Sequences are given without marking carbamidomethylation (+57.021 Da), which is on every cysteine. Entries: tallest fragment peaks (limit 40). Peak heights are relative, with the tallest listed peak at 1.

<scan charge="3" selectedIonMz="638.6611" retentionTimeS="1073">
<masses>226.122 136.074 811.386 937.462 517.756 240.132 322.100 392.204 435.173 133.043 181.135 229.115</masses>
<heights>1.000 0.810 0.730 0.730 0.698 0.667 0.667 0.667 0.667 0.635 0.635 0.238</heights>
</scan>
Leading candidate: EVIPACLPPPNYM(ox)VAAR
Assignment confidence: low
Precursor neutral mass: 1912.961 Da
Labelled peaks:
imm. Y 136.074
y8 937.462
y9^2 517.756
imm. C(cam) 133.043
b2 229.115

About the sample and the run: Protease used: trypsin.